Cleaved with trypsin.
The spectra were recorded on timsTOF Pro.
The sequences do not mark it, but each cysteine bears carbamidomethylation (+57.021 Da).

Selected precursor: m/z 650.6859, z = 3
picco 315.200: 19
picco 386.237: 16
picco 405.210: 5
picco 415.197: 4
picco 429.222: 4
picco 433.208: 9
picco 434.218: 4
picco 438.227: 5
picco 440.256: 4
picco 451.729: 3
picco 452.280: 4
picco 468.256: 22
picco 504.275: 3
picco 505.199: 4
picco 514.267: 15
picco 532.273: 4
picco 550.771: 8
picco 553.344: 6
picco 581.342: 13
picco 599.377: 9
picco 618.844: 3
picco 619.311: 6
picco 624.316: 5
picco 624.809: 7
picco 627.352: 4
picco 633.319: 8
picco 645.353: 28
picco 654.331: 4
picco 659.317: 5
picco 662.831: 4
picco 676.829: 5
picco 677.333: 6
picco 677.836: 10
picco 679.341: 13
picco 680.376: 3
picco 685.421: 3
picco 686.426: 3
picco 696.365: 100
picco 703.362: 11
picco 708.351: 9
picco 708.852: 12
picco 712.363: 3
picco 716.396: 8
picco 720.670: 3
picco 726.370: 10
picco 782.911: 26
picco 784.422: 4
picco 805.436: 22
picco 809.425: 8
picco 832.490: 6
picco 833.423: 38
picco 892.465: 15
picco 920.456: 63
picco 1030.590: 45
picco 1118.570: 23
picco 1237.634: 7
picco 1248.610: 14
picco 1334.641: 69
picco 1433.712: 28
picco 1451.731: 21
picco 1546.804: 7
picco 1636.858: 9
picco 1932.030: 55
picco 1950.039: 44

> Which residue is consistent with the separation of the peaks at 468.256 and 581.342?
A residue mass of 113.084, that of leucine or isoleucine (L/I), matches the observed gap of 113.086.

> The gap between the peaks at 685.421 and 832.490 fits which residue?
Observed difference: 147.069. Matching residue: phenylalanine (F). Residue mass: 147.068.

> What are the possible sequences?
#1 RDPVIDHSPTFSVLAPAK (0.99)

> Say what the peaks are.
315.20 y3+, 386.24 y4+, 685.42 y7+, 832.49 y8+, 1030.59 y10+, 468.26 b4+, 581.34 b5+, 696.37 b6+, 833.42 b7+, 920.46 b8+, 1118.57 b10+, 633.32 b11++, 676.83 b12++, 1451.73 b13+, 726.37 b13++, 782.91 b14++, 1237.63 y12-NH3+, 618.84 y12-H2O++, 679.34 b6-NH3+, 451.73 b8-H2O++, 550.77 b10-H2O++, 1248.61 b11-NH3+, 624.32 b11-H2O++, 624.81 b11-NH3++, 1334.64 b12-H2O+, 1433.71 b13-H2O+, 1546.80 b14-H2O+, 809.43 b15-H2O++, 553.34 a5+, 892.47 a8+, 1950.04 prec+, 433.21 SPTF internal, 532.27 PTFSV internal, 677.33 b12++ isotope, 677.84 b12++ 2nd isotope

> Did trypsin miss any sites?
1 left uncut: after R1.

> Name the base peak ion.
m/z 696.365 is b6+: the first 6 residues (RDPVID), charge 1+.